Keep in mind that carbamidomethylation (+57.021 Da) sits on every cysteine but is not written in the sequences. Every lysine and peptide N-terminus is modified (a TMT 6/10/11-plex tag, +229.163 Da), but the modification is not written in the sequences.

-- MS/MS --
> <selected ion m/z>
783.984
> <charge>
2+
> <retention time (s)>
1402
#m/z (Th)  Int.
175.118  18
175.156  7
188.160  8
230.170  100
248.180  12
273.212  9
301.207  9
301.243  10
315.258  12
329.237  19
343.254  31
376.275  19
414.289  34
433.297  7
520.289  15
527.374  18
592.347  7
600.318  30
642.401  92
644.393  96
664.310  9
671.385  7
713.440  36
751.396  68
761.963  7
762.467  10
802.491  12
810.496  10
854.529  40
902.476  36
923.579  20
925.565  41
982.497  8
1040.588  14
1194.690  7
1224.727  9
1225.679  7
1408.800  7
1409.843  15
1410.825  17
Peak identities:
  376.28 y(1)+
  433.30 y(2)+
  644.39 y(5)+
  854.53 y(7)+
  925.57 y(8)+
  1040.59 y(9)+
  343.25 b(1)+
  414.29 b(2)+
  527.37 b(3)+
  642.40 b(4)+
  713.44 b(5)+
  810.50 b(6)+
  923.58 b(7)+
  315.26 a(1)+
  230.17 intact tag
Likeliest peptide: LALDAPLPGGGK [99%]
PTMs: only the fixed ones | Formula: C66[13C]8H125N15[15N]2O19 | Calculated mass: 1565.9547 Da | Bonds covered: 9 of 11 | Source protein: Glutamate--cysteine ligase (D0Y83_08155, A0A5P6NB49) | Protein positions: 375-386 | Taxon: Qipengyuania flava | Precursor neutral mass: 1565.953 Da

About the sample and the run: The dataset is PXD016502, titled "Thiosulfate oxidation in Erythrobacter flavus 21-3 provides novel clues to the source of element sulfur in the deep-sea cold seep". Origin (species): Qipengyuania flava. Conditions of this sample: strain: 21-3; genome: CP032228; material: cells; genotype: wild type; medium: 2216E marine broth in artificial seawater. Protein digestion was performed with trypsin. Note that the data were acquired on Q Exactive Plus with HCD fragmentation.